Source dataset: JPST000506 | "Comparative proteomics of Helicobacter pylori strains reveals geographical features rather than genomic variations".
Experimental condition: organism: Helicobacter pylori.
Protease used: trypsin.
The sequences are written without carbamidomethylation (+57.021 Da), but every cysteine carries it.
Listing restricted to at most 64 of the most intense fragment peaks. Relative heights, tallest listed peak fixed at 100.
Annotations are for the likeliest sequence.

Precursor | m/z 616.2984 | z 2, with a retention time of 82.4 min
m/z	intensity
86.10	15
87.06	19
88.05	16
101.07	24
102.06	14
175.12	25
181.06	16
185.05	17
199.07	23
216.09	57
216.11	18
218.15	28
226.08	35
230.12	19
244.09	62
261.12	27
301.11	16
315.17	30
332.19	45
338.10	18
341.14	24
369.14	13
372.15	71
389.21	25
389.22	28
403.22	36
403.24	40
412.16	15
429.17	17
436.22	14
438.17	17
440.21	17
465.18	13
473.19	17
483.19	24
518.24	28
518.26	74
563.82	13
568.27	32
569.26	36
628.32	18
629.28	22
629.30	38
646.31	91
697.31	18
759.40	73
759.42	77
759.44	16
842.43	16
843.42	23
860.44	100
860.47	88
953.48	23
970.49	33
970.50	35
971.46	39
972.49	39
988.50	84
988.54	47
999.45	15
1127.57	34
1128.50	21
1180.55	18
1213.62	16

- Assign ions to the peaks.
  218.15 = y2, 332.19 = y3, 403.24 = y4, 518.26 = y5, 646.31 = y6, 759.40 = y7, 860.44 = y8, 988.50 = y9, 244.09 = b2, 372.15 = b3, 473.19 = b4, 315.17 = y3-NH3, 629.28 = y6-NH3, 842.43 = y8-H2O, 843.42 = y8-NH3, 970.49 = y9-H2O, 971.46 = y9-NH3, 568.27 = b5-H2O, 569.26 = b5-NH3, 697.31 = b6-NH3, 216.09 = a2, 301.11 = DAN internal, 429.17 = QDAN internal, 101.07 = imm Q

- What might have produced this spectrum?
  NEQTLQDANAK (prob. 0.99)

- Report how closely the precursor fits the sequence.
  Expected m/z 616.2993; deviation -1.5 ppm.

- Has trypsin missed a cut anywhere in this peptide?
  It has none.